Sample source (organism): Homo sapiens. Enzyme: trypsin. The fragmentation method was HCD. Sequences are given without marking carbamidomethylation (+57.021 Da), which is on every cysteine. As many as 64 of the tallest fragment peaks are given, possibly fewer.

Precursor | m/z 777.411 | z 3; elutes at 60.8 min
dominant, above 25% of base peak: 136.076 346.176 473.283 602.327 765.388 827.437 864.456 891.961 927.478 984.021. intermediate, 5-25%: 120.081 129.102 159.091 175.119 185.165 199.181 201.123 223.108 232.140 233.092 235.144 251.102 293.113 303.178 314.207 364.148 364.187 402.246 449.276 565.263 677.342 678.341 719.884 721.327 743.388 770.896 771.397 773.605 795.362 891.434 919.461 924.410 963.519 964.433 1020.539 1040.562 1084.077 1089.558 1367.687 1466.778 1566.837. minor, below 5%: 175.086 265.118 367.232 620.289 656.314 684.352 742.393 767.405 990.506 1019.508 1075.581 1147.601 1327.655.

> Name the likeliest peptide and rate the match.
{"YSLLAEIGRGSYGVVYEAVAGR": 0.99}

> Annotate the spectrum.
y1 at 175.119, y2 at 232.140, y3 at 303.178, y4 at 402.246, y5 at 473.283, y6 at 602.327, y7 at 765.388, y8 at 864.456, y9 at 963.519, y10 at 1020.539, y13 at 1327.655, y14++ at 742.393, y15++ at 770.896, y16++ at 827.437, y17++ at 891.961, y18++ at 927.478, y19++ at 984.021, y20++ at 1040.562, y21++ at 1084.077, b2 at 251.102, b3 at 364.187, b6 at 677.342, b11 at 1147.601, b13 at 1367.687, b13++ at 684.352, b14 at 1466.778, b2-H2O at 233.092, b3-H2O at 346.176, a2 at 223.108, prec-H2O+++ at 771.397, SL internal at 201.123, YE-CO internal at 265.118, YE internal at 293.113, SLL internal at 314.207, YEA internal at 364.148, imm(Y) at 136.076

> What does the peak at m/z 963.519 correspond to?
m/z 963.519 is due to y9, that is, the last 9 residues (VVYEAVAGR), charge 1+.

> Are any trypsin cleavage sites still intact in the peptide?
The number of missed sites is 1: after R9.

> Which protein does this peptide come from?
Serine/threonine-protein kinase 35 (STK35, Q8TDR2), residues 202 to 223.